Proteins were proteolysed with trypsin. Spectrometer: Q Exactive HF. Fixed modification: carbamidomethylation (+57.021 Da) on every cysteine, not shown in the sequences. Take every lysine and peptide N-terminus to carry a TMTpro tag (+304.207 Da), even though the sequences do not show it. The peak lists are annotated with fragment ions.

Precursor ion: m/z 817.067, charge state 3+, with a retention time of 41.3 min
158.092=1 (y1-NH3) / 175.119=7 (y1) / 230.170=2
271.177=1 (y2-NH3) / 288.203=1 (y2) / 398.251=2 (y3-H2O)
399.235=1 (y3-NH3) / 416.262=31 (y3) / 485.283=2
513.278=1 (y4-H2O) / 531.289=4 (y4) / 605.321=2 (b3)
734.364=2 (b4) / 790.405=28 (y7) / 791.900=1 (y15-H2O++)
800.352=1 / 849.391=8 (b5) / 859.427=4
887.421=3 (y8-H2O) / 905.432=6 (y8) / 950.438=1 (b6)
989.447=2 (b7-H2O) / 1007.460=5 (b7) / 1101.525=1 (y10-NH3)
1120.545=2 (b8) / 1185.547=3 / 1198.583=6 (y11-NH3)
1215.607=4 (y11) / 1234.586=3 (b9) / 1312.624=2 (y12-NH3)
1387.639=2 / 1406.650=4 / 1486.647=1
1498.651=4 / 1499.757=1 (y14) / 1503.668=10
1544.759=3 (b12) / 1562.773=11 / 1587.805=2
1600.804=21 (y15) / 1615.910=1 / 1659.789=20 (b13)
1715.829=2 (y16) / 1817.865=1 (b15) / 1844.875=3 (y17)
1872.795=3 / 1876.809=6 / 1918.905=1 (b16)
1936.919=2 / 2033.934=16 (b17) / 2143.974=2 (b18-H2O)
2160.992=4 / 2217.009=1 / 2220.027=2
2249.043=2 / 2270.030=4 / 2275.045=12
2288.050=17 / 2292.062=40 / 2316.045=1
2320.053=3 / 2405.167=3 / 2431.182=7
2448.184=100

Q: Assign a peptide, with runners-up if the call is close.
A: GNEEDTGLNPGRDSATN[Deamidated]QIR (confidence 0.99)

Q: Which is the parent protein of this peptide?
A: Receptor-type tyrosine-protein phosphatase zeta (Ptprz1, Q62656), residues 436 to 455.

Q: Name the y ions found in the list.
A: y1, y2, y3, y4, y7, y8, y11, y14, y15, y16 and y17.

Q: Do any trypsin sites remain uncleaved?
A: 1 in total, after R12.

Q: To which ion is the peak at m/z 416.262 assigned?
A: Peak m/z 416.262 -> y3: the last 3 residues (QIR), charge 1+.